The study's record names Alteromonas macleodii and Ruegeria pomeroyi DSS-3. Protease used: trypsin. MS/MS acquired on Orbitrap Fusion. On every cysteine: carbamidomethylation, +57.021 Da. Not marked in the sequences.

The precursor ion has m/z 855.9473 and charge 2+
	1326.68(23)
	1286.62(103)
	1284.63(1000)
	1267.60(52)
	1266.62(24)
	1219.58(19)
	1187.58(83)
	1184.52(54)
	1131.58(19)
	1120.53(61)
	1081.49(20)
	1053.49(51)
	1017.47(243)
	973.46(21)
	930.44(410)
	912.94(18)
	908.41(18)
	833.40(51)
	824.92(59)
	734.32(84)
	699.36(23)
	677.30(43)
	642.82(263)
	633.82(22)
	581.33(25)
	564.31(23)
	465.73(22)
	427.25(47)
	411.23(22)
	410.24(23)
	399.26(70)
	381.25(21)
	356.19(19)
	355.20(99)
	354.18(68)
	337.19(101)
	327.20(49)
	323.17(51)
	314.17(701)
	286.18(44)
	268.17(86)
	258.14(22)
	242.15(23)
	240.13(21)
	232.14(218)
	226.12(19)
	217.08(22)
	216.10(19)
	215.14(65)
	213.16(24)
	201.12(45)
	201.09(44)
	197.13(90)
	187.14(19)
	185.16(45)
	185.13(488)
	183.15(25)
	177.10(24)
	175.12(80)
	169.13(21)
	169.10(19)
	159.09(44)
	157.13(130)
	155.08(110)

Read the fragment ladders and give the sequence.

Precursor record: m/z 855.9473 | charge 2+ | neutral mass 1709.880 Da.

y series (read from the C-terminus; start 19.018, water plus a proton):
y1 175.12: +156.10 = R
y2 232.14: +57.02 = G
y? 677.30: +445.16 = a gap, not read here
y? 734.32: +57.02 = G
y? 833.40: +99.08 = V
y? 930.44: +97.04 = P
y? 1017.47: +87.03 = S
y? 1187.58: +170.11 = a gap, perhaps A + V, or G + L/I
y? 1284.63: +97.05 = P
Taking the last y ion from MH+ leaves 426.26 = a gap, not read here

Reading the b ions from the N-terminus, with a proton (1.007) as the start:
b2 185.13: +184.12 = a gap, perhaps A + L/I
b3 314.17: +129.04 = E
b4 427.25: +113.08 = L/I
b6 581.33: +154.08 = a gap, perhaps G + P

Across the two ladders, b 581.33 to the complement of y 1187.58: 57.02 = G
Across the two ladders, b 581.33 to the complement of y 1017.47: 113.09 = L/I

Result: {184.12}ELPGLSPVG{445.16}GR, incomplete where a mass is shown. L is written for L/I.

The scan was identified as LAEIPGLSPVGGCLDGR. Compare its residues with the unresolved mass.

184.12 = LA (calculated 184.121)
445.16 = GC[Carbamidomethyl]LD (calculated 445.163)
Its calculated mass is 1709.877 Da, and the precursor gives 1709.880.

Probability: 99%
Interpreted peaks: internal PG at 155.08 | a2 at 157.13 | internal PV-28 at 169.13 | y1 at 175.12 | b2 at 185.13 | internal PV at 197.13 | internal AE at 201.09 | internal LS at 201.12 | y2 at 232.14 | internal GLS-18 at 240.13 | internal GLS at 258.14 | internal IPG at 268.17 | a3 at 286.18 | b3 at 314.17 | internal PGLS at 355.20 | internal IPGL at 381.25 | a4 at 399.26 | internal AEIP at 411.23 | b4 at 427.25 | y9(2+) at 465.73 | b6 at 581.33 | y13-18(2+) at 633.82 | y13(2+) at 642.82 | y6 at 677.30 | y14(2+) at 699.36 | y7 at 734.32 | y8 at 833.40 | y9 at 930.44 | y10 at 1017.47 | y12 at 1187.58 | y13-18 at 1266.62 | y13-17 at 1267.60 | y13 at 1284.63